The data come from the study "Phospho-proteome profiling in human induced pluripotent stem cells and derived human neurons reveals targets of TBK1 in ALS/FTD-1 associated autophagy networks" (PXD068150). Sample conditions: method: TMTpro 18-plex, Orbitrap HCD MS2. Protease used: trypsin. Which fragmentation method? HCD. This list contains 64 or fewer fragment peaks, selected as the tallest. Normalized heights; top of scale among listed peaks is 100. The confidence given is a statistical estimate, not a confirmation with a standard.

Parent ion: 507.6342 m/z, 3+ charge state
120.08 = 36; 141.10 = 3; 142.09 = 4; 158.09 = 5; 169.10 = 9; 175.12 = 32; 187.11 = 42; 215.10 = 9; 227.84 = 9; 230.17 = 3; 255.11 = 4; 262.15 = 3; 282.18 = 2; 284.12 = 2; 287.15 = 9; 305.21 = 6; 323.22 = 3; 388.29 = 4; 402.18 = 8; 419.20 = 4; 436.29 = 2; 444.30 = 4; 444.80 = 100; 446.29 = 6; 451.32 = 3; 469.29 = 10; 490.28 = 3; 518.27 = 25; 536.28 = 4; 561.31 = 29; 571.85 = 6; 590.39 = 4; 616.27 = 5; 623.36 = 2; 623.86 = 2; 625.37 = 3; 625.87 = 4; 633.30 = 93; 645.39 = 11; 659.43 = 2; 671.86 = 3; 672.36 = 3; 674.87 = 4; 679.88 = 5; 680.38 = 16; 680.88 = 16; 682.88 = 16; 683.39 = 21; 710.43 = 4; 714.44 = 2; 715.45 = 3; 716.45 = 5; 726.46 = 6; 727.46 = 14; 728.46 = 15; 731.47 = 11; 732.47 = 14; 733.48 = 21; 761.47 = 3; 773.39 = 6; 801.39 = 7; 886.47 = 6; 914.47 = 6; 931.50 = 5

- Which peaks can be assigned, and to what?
  y1	175.12
y5^2	444.80
y9^3	469.29
b2	215.10
b4	518.27
b5	633.30
b7	801.39
b8	914.47
y1-17	158.09
y2-17	590.39
y5-17^2	436.29
y7-17^2	571.85
y8-17^2	645.39
b5-17	616.27
a2	187.11
a4	490.28
a7	773.39
a8	886.47
int PA-28	141.10
int PA	169.10
int PAL	282.18
int DPA	284.12
int FRD	419.20
immonium F	120.08
intact tag	305.21

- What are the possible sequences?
  DVFRDPALK(tmtpro)R - 0.98